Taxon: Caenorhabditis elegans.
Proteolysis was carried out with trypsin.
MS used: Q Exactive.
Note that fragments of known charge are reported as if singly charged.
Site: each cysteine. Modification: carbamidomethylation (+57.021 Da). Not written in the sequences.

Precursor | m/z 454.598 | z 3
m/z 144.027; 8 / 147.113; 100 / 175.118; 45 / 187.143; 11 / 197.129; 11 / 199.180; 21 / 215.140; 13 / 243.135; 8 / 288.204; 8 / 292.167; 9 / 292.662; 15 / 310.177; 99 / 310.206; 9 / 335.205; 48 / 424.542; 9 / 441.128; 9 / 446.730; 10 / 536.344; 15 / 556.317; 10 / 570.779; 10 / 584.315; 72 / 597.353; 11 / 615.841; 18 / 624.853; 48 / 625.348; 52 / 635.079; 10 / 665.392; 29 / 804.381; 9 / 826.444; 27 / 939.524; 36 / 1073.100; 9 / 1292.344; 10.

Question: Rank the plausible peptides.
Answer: IGRQELEILYK
Match confidence: 99%

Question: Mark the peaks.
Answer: 147.11 y1; 310.18 y2; 584.32 b5; 624.85 y10++; 939.52 b8; 665.39 y5; 826.44 b7; 615.84 y10-H2O++; 292.66 b5++; 536.34 y4; 215.14 internal EL-CO; 556.32 a5; 292.17 y2-H2O; 243.14 internal EL

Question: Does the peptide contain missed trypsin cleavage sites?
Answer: n = 1; after R3.

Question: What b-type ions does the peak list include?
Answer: b5, b7 and b8.

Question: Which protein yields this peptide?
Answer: Protein mago nashi homolog (mag-1, P49029), residues 89 to 99.

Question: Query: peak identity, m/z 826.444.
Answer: m/z 826.444 is identified as b7, representing the first 7 residues (IGRQELE), charge 1+.